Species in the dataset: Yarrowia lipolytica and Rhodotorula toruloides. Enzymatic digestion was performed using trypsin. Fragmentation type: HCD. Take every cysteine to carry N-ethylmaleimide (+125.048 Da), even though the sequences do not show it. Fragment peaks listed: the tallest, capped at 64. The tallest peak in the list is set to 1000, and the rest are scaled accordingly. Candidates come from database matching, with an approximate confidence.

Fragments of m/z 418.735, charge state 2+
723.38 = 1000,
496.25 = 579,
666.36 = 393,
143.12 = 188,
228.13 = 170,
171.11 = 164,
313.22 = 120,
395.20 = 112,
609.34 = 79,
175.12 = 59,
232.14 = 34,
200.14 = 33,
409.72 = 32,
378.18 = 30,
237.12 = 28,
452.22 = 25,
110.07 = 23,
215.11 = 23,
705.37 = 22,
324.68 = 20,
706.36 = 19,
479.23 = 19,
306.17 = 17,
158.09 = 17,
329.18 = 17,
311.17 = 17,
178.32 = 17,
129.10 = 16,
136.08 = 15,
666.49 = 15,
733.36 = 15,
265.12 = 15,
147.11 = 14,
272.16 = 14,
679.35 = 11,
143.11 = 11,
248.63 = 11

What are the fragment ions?
- y_1 +R, 175.12
- y_2 +G, 232.14
- y_3 +Y, 395.20
- y_4 +T, 496.25
- y_4^2, 248.63
- y_5 +I, 609.34
- y_6 +G, 666.36
- y_7 +G, 723.38
- b_2 +LG, 171.11
- b_3 +G, 228.13
- y_1-NH3, 158.09
- y_2-NH3, 215.11
- y_3-NH3, 378.18
- y_4-NH3, 479.23
- y_6-H2O^2, 324.68
- y_7-H2O, 705.37
- y_7-NH3, 706.36
- a_2, 143.12
- a_3, 200.14
- TY-CO internal, 237.12
- TY internal, 265.12
- GIT internal, 272.16
- GGIT internal, 329.18
- Y immonium, 136.08

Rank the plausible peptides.
- LGGITYGR | near certain, 99%

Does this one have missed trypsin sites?
The peptide contains none.